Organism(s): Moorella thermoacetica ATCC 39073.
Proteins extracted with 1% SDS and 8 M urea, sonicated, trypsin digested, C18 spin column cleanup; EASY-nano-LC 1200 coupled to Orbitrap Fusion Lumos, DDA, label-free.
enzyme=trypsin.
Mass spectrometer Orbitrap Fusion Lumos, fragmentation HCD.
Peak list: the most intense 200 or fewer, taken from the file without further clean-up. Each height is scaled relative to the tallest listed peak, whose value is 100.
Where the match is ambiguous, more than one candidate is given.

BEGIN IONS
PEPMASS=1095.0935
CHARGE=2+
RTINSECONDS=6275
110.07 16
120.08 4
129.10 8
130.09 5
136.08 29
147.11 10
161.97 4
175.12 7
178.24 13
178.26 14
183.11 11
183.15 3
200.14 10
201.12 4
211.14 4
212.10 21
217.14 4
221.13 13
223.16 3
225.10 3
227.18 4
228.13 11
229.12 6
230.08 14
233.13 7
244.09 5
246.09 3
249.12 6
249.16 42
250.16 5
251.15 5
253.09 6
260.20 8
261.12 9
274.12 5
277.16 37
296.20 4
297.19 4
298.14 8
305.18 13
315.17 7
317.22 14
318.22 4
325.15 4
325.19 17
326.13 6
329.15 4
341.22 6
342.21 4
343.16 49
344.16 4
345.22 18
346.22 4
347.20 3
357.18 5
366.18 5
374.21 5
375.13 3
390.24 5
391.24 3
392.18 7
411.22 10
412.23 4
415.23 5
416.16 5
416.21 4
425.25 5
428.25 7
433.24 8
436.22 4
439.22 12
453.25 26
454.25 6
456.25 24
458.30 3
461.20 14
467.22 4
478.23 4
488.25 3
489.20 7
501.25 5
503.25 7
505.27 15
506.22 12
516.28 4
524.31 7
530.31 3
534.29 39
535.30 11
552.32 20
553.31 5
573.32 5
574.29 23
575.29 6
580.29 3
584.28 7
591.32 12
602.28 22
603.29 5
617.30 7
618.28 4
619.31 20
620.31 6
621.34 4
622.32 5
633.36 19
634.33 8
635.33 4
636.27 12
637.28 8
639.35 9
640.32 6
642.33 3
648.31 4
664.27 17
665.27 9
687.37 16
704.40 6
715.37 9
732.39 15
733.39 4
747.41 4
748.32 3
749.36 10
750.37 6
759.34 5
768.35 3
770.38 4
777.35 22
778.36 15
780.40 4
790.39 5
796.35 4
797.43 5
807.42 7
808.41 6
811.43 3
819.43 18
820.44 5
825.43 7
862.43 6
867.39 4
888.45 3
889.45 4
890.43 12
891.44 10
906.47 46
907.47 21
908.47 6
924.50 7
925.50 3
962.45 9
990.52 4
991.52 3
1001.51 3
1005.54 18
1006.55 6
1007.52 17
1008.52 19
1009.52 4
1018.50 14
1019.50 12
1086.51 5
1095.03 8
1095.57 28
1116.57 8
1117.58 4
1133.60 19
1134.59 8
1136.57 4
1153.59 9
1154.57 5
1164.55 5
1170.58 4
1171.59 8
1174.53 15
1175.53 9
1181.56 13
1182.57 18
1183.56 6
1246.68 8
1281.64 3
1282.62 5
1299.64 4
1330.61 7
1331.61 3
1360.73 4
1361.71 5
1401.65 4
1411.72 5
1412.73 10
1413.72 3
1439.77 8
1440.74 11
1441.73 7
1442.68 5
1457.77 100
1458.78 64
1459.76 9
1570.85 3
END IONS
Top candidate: LYLDNIPNIQVSWVTQGTK [probable, 90%]
Mods: none; Chemical formula: C100H157N25O30; Error: +9.0 ppm; Matched intensity: 45%; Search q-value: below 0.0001; Neutral mass: 2188.172 Da
Fragment annotation: 129.10 [y1-18]; 130.09 [y1-17]; 136.08 [imm. Y]; 147.11 [y1]; 249.16 [a2]; 250.16 [a2 13C]; 277.16 [b2]; 305.18 [y3]; 315.17 [int. QVS]; 325.19 [int. NIP]; 341.22 [int. IQV]; 343.16 [int. LDN]; 344.16 [int. LDN 13C]; 390.24 [b3]; 392.18 [int. YLD]; 415.23 [y4-18]; 416.21 [y4-17]; 428.25 [int. IQVS]; 433.24 [y4]; 453.25 [int. PNIQ]; 454.25 [int. PNIQ 13C]; 456.25 [int. LDNI]; 501.25 [int. QVSW]; 516.28 [y5-18]; 534.29 [y5]; 535.30 [y5 13C]; 552.32 [int. PNIQV]; 591.32 [a5]; 602.28 [b5-17]; 603.29 [b5-17 13C]; 619.31 [b5]; 620.31 [b5 13C]; 633.36 [y6]; 704.40 [a6]; 715.37 [b6-17]; 732.39 [b6]; 811.43 [b7-18]; 819.43 [y7]; 820.44 [y7 13C]; 888.45 [y8-18]; 889.45 [y8-17]; 906.47 [y8]; 907.47 [y8 13C]; 908.47 [y8 13C2]; 1005.54 [y9]; 1006.55 [y9 13C]; 1116.57 [y10-17]; 1117.58 [y10-17 13C]; 1133.60 [y10]; 1246.68 [y11]; 1360.73 [y12]; 1439.77 [y13-18]; 1440.74 [y13-17]; 1457.77 [y13]; 1458.78 [y13 13C]; 1570.85 [y14]
Likely interfering peptide: TFYDHLLQYPYLENMIK (2+, m/z 1094.55): 249.12 [b2]; 260.20 [y2]; 664.27 [b5]; 747.41 [y6]; 777.35 [b6]; 1007.52 [y8]; 1018.50 [b8]; 1170.58 [y9]; 1181.56 [b9]; 1411.72 [y11]